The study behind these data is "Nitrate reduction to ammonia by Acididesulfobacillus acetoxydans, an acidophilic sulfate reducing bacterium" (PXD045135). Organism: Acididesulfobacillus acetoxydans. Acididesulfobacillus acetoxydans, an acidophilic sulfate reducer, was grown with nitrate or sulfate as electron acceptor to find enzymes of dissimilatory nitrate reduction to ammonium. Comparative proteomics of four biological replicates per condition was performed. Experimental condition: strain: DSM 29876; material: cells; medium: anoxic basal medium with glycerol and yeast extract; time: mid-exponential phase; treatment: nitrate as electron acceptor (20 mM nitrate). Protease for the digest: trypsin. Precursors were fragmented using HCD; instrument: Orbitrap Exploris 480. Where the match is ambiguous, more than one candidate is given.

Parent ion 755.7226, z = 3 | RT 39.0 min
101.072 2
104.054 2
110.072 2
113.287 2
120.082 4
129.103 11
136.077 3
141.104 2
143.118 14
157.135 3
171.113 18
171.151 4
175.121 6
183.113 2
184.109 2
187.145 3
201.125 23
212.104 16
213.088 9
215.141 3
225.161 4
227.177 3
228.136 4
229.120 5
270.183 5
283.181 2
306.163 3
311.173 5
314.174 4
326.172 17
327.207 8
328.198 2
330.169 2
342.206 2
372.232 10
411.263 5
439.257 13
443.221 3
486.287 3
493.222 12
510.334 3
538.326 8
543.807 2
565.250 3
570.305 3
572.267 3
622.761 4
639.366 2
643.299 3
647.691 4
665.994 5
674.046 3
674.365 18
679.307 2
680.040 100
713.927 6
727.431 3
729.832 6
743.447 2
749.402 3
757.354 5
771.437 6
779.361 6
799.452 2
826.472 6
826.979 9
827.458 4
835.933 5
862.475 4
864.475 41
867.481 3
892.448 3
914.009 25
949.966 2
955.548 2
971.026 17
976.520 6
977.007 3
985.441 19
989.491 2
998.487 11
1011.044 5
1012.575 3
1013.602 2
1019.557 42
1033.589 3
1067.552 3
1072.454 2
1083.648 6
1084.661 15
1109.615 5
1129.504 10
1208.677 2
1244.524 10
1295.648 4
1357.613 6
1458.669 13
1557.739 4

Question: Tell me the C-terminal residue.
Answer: Arginine, i.e. R.

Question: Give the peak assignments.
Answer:
175.121,y1+
306.163,y2+
443.221,y3+
572.267,y4+
643.299,y5+
757.354,y6+
985.441,y8+
493.222,y8++
1072.454,y9+
1129.504,y10+
565.250,y10++
1244.524,y11+
622.761,y11++
1357.613,y12+
679.307,y12++
1458.669,y13+
729.832,y13++
1557.739,y14+
779.361,y14++
892.448,y16++
949.966,y17++
998.487,y18++
665.994,y18+++
171.113,b2+
270.183,b3+
989.491,y18-H2O++
143.118,a2+
326.172,internal PDL
330.169,internal TLD
342.206,internal DLL
439.257,internal PDLL
538.326,internal PDLLV
104.054,imm(M)
110.072,imm(H)

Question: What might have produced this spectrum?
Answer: GIVPDLLVTLDGSPMNAEHMR (almost certain, 99%)